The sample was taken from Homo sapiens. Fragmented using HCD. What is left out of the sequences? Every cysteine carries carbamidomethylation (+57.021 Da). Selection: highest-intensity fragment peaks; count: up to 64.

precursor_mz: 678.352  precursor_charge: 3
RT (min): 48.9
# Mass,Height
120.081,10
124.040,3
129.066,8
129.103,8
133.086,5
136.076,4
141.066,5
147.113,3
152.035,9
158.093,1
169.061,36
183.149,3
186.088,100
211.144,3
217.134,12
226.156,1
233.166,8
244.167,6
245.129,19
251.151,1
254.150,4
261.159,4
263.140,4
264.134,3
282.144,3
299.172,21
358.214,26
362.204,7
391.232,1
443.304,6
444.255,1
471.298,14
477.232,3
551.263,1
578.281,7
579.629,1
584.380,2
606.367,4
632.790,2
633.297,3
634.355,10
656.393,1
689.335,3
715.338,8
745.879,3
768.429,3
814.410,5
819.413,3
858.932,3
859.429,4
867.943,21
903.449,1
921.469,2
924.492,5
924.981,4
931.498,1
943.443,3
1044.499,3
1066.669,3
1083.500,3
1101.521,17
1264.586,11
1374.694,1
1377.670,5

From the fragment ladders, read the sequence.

From precursor m/z 678.352 and charge 3+, the neutral mass comes to 2032.034 Da.

The y ladder begins at 19.018 (water plus a proton) and is read from the C-terminus:
y1 147.113: +128.095 = K
y2 261.159: +114.046 = N
y3 362.204: +101.045 = T
y4 477.232: +115.028 = D
y5 578.281: +101.049 = T
y6 715.338: +137.057 = H
y7 814.410: +99.072 = V
y8 943.443: +129.033 = E
y9 1044.499: +101.056 = T
y10 1101.521: +57.022 = G
y11 1264.586: +163.065 = Y
y12 1377.670: +113.084 = L/I
From the last y ion to the whole peptide (MH+): 655.37 = an unread stretch

b series read N-terminus first; origin at a proton (1.007):
b2 186.088: +185.081 = perhaps A + N, or G + Q (order unknown)
b3 299.172: +113.084 = L/I

The complement of y 1377.670 lies 357.21 from b 299.172: an unread stretch

These singly charged ions give only part of the sequence: [185.081]L[357.21]LYGTEVHTDTNK. I and L are not distinguished.

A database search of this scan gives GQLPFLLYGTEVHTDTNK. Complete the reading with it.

GQ weighs 185.080, for the gap of 185.081.
PFL weighs 357.205, for the gap of 357.21.
The whole peptide comes to 2032.027 Da, against 2032.034 measured.

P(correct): 99%
Labelled peaks: b2 = 186.088 | b2-17 = 169.061 | int LPF = 358.214 | y15(2+) = 867.943 | b3 = 299.172 | int PF = 245.129 | y10 = 1101.521 | int LPFL = 471.298 | int PF-28 = 217.134 | y11 = 1264.586 | immonium F = 120.081 | y6 = 715.338 | y1-18 = 129.103 | y5 = 578.281 | y3 = 362.204 | y7 = 814.410 | y12 = 1377.670 | y16(2+) = 924.492 | y15-17(2+) = 859.429 | y2 = 261.159 | immonium Y = 136.076 | y13(2+) = 745.879 | y9 = 1044.499 | y10-18 = 1083.500 | int LP-28 = 183.149 | y4 = 477.232 | y15-18(2+) = 858.932 | y8 = 943.443 | b3-17 = 282.144 | y1 = 147.113 | y12(2+) = 689.335 | int LP = 211.144 | y14(2+) = 819.413 | y11(2+) = 632.790 | a2 = 158.093 | y10(2+) = 551.263